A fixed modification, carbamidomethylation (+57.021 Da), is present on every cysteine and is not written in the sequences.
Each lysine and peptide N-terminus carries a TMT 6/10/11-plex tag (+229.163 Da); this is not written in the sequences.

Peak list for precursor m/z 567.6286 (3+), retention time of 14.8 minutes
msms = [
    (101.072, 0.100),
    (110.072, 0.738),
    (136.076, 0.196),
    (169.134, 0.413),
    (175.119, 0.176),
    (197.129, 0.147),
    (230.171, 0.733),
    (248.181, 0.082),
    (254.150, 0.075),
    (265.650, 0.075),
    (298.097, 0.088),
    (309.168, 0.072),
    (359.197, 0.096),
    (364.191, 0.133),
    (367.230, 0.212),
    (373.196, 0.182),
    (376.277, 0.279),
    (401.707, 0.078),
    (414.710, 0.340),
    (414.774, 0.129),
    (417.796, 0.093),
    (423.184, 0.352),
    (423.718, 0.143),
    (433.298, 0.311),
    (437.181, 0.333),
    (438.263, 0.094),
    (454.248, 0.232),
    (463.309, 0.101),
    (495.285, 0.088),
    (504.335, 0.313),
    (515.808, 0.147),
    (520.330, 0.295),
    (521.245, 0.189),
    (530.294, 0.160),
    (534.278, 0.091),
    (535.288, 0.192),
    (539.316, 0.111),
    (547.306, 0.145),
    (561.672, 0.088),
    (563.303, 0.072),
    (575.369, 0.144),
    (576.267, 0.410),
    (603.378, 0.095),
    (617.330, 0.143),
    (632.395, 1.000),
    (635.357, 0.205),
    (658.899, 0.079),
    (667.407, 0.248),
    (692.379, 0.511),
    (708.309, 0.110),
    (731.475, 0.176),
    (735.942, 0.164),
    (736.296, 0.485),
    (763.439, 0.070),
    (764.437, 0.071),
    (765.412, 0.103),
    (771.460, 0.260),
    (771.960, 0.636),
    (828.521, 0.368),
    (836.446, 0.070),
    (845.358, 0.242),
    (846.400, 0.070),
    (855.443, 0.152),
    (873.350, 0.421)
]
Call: ACDCHPVGAAGK (confident)
Modified residues: only the fixed ones | Formula: C65[13C]8H119N19[15N]2O21S2 | Mass error: +5.9 ppm | Share of listed intensity explained: 42% | Bonds covered: 8 of 11 | Precursor neutral mass: 1699.864 Da | Residues whose order the peaks leave open: A1-D3, P6-V7
What each peak is:
632.395  y(5)
110.072  imm. H
230.171  cleaved tag
736.296  b(4)
873.350  b(5)
576.267  b(3)
828.521  y(7)
437.181  b(5)²⁺
504.335  y(3)
433.298  y(2)
376.277  y(1)
845.358  a(5)
575.369  y(4)
254.150  int. PVG
563.303  y(9)²⁺

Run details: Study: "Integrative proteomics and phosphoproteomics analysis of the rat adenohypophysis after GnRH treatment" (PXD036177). The biological material was derived from Rattus norvegicus. Recorded for this sample: material: adenohypophysis; multiplexed conditions: negative control and GnRH (gonadorelin) treated. The proteins underwent trypsin digestion. The instrument was Q Exactive HF, and the fragmentation method was HCD.